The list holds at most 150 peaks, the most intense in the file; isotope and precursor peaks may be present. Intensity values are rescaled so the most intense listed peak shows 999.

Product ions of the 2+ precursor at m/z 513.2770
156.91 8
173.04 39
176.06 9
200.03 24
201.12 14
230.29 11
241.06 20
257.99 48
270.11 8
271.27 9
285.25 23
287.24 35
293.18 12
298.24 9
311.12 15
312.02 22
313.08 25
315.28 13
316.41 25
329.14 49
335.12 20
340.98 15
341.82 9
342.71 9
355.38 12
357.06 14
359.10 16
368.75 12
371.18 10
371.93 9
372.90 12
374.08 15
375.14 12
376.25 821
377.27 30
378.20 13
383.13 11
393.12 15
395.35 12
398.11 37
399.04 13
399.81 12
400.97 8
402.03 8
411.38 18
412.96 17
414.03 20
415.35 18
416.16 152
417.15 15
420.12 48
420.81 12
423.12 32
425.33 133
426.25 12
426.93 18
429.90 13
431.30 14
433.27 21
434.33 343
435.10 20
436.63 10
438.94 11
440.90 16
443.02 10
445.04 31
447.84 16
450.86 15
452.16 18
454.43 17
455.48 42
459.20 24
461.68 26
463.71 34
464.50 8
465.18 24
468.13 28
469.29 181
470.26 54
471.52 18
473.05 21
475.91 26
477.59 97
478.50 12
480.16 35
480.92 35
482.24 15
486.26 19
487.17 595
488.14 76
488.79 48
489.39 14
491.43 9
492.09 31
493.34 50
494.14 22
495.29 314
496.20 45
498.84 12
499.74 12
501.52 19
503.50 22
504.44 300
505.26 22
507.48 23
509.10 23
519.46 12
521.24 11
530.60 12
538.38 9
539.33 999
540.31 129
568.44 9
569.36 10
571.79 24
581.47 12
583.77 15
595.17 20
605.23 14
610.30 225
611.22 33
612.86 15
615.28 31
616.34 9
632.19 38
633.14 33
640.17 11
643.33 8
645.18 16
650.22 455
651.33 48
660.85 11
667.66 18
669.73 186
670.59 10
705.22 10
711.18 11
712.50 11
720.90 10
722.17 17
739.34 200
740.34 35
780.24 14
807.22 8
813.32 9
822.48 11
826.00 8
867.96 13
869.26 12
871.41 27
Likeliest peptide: SAQEAYK(tmt)
Estimated probability: 0.99
Also possible: none
Mods: a TMT 6/10/11-plex tag on K7; Formula: C42[13C]4H73N10[15N]O15; Calculated mass: 1024.5392 Da; Precursor mass error: +0.2 ppm; Intensity explained: 64%; Cleavages seen: 5 of 6; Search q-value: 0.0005; Protein match: ATP-dependent RNA helicase DDX18 (DDX18, Q9NVP1); Observed mass: 1024.539 Da; Order not fixed by the main ion series: S1-A2
Explained peaks:
y2	539.33
y1	376.25
b5	487.17
b6	650.22
y5++	434.33
p-H2O++	504.44
y3	610.30
y4	739.34
b5-H2O	469.29
b4	416.16
y5-H2O++	425.33
y2 M+1	540.31
b5 M+1	488.14
b5-H2O M+1	470.26
b6 M+1	651.33
b6-H2O	632.19
b4-H2O	398.11
y4 M+1	740.34
b3	287.24
y3 M+1	611.22
y1 M+1	377.27
a5	459.20
b4 M+1	417.15
b4-H2O M+1	399.04

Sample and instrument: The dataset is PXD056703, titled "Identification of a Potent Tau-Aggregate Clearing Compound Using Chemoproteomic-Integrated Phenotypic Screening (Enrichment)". Species of origin: Homo sapiens. Live SH-SY5Y cells treated with probe (5 µM) ± competitor (25 µM) 30 min; lysis, CuAAC click to biotin-azide, MeOH/CHCl3 precipitation, reduction/alkylation, streptavidin enrichment, on-bead trypsin digestion, TMT labelling, fractionation; Orbitrap Fusion Lumos. The sample: strain: SH-SY5Y; material: cell lysate; extract: streptavidin enrichment of probe-labelled proteins. Enzymatic digestion was performed using trypsin. Mass spectrometer: Orbitrap Fusion Lumos. Fragmentation method: CID. Fragment m/z values are accurate only to about 0.5.